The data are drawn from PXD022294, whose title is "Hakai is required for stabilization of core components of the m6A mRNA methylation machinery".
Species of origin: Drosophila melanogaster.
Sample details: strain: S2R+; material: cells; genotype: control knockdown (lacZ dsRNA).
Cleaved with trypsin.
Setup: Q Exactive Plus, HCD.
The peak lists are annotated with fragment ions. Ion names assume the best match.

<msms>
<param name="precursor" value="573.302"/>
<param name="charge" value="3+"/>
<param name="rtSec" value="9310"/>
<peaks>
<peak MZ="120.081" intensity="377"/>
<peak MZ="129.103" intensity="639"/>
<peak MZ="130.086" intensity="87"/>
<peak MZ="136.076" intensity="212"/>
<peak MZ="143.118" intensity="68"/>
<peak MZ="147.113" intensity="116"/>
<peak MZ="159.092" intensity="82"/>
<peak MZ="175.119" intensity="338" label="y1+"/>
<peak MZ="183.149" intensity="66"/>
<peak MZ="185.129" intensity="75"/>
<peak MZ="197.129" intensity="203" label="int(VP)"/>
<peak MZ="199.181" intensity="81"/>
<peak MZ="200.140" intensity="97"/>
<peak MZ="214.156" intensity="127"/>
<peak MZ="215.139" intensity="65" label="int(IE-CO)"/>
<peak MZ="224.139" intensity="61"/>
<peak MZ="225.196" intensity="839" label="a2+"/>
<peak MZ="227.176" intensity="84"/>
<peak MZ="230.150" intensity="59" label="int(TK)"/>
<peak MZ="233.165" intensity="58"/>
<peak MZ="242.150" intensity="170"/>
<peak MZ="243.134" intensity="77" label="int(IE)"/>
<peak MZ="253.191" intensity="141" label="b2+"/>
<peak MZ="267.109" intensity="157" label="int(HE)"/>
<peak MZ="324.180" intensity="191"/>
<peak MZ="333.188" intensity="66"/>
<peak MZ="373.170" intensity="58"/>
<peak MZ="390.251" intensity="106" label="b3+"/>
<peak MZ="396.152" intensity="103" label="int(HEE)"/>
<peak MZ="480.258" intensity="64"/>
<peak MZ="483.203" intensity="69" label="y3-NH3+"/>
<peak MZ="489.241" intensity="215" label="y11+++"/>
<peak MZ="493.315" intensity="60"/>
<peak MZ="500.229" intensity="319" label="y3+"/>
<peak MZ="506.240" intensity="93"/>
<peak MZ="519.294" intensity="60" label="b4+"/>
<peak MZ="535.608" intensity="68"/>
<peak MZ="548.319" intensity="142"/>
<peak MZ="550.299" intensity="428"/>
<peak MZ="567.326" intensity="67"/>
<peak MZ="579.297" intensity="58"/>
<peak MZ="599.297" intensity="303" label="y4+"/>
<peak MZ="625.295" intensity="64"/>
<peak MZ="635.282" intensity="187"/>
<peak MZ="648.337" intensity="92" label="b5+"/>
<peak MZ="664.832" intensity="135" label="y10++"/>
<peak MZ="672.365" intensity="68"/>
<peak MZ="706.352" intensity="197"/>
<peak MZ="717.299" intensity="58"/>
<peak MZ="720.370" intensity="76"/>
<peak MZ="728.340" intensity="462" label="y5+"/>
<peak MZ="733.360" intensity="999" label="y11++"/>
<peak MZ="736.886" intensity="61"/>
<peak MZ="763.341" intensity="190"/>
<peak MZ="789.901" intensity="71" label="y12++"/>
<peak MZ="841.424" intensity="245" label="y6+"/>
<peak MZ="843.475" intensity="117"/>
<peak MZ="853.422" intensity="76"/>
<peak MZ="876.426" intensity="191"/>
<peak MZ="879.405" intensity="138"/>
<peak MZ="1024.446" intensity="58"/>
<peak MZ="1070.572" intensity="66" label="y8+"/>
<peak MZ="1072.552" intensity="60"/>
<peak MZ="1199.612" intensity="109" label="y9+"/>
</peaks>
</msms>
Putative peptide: [+26.0157]-IIHEETKIEVPC[+125.0477]R
Confidence: 85%
Next best: -
Modified residues: an acetaldehyde adduct on the N-terminus and N-ethylmaleimide on C12; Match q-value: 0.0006; Protein's organism: Drosophila melanogaster; Neutral mass: 1716.884 Da; Stretches of unproven order: T6-K7, P11-C12